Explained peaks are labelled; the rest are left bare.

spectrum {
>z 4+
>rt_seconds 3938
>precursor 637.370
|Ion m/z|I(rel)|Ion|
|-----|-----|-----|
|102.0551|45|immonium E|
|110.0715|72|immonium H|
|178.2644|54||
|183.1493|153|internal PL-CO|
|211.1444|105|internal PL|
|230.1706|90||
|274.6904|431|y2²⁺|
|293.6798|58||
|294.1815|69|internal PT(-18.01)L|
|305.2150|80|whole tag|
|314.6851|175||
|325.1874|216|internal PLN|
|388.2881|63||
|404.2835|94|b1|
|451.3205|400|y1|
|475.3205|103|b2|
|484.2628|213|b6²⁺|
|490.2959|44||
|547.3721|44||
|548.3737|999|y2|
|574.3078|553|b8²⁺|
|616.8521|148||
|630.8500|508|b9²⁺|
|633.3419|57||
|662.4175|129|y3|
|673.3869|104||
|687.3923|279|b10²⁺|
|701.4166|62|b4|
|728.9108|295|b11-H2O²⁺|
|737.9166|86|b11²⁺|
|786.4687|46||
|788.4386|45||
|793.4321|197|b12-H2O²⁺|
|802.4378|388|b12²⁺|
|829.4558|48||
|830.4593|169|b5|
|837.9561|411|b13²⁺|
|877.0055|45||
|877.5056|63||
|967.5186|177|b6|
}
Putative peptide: (+304.21)-VAPEEHPT(-18.01)LLTEAPLNPK(+304.21)
Assignment confidence: 90%
Theoretical neutral mass: 2545.4401 Da
Bonds covered: 14 of 17
Neutral mass: 2545.451 Da
Stretches of unproven order: P3-E4, P7-T8, P14-L15

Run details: Source organism: Mus musculus. Recorded for this sample: material: heart. The protease here was trypsin. Spectra were acquired by HCD fragmentation; the instrument was Orbitrap Fusion Lumos.